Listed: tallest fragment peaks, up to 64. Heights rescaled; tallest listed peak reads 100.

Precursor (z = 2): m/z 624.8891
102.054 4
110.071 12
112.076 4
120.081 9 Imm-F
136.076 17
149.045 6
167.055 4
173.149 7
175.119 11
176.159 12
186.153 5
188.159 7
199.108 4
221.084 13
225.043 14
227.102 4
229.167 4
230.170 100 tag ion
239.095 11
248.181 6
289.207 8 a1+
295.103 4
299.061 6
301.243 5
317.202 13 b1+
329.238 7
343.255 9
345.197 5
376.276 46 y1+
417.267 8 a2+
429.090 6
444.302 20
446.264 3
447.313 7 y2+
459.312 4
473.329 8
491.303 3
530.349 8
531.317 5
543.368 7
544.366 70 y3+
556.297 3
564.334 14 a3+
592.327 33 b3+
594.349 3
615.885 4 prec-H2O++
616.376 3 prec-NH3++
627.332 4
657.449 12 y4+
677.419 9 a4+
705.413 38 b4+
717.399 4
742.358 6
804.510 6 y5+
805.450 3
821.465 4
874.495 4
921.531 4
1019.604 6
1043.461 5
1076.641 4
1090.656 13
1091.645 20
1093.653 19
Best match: [+229.1629]-SQFLPAK[+229.1629]
Confidence in the match: 99%
PTMs: a TMT 6/10/11-plex tag on the N-terminus and a TMT 6/10/11-plex tag on K7
Elemental formula: C53[13C]8H99N11[15N]2O14
Calculated monoisotopic mass: 1247.7644 Da
Precursor mass error: -0.6 ppm
Intensity explained: 52%
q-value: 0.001
Neutral mass: 1247.764 Da

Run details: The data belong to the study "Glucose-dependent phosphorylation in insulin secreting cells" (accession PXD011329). Organism of origin: Rattus norvegicus. Sample conditions: strain: INS-1E; material: cell lysate; medium: Krebs-Ringer bicarbonate HEPES buffer; multiplexed conditions: high glucose 16.7 mM and low glucose 2.5 mM at 5, 30 and 60 min. Proteolysis: trypsin. Analysis was carried out on LTQ Orbitrap Elite.